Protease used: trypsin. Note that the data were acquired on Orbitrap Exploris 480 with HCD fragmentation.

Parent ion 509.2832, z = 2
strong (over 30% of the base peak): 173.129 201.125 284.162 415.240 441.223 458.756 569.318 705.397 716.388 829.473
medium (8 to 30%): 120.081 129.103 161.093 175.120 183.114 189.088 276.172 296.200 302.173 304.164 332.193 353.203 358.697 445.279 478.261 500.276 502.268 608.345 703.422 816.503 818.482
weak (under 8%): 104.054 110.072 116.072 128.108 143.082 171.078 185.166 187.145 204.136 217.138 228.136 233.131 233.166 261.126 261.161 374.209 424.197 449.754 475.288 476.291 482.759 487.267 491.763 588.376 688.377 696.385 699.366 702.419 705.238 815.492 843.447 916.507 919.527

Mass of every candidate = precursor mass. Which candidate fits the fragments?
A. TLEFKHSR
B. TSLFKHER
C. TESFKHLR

B, that is, TSLFKHER. The b and y ion matches total 4 for A, 13 for B and 4 for C.

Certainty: 99%
Identified fragments:
110.072  H immonium
120.081  F immonium
161.093  a2
171.078  b2-H2O
173.129  internal SL-CO
175.120  y1
183.114  internal SL-H2O
189.088  b2
201.125  internal SL
233.166  internal LF-CO
261.161  internal LF
276.172  internal FK
284.162  b3-H2O
302.173  b3
304.164  y2
358.697  y5^2+
415.240  y6^2+
424.197  y3-NH3
441.223  y3
449.754  y7-H2O^2+
458.756  y7^2+
476.291  internal SLFK
500.276  p-H2O^2+
569.318  y4
696.385  b6-H2O
699.366  y5-NH3
716.388  y5
829.473  y6
843.447  b7
916.507  y7